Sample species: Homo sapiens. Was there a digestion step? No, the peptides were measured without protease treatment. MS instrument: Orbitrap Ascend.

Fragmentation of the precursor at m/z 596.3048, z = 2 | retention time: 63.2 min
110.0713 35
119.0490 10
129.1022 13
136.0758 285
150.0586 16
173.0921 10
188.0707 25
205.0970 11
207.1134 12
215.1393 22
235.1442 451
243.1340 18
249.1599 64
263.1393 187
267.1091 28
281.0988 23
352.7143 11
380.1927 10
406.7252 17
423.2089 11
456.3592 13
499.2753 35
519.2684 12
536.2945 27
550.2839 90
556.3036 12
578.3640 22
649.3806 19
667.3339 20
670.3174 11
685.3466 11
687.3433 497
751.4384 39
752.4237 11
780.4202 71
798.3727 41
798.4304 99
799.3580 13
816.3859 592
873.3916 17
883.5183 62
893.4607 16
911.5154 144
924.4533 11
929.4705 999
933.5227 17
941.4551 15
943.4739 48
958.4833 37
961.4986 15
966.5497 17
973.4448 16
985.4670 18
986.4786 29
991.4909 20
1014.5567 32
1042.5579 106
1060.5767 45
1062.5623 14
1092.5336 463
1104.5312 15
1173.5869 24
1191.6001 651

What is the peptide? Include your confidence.
VYIEHRLMM, probability 99%

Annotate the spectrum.
imm(H) (110.0713) | imm(Y) (136.0758) | y1 (150.0586) | internal IE-CO (215.1393) | a2 (235.1442) | internal IE (243.1340) | b2 (263.1393) | internal EH (267.1091) | y2 (281.0988) | internal IEH (380.1927) | internal EHR (423.2089) | internal IEHR (536.2945) | y4 (550.2839) | y5-NH3 (670.3174) | y5 (687.3433) | b6-H2O (780.4202) | y6-H2O (798.3727) | b6 (798.4304) | y6-NH3 (799.3580) | y6 (816.3859) | a7 (883.5183) | b7 (911.5154) | y7 (929.4705) | a8 (1014.5567) | b8 (1042.5579) | y8 (1092.5336) | precursor (1191.6001)

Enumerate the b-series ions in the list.
b2, b6, b7 and b8.

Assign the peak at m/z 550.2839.
m/z 550.2839: y4, the last 4 residues (RLMM), charge 1+.

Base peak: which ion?
The ion observed at m/z 929.4705 is y7. It represents the last 7 residues (IEHRLMM), charge 1+.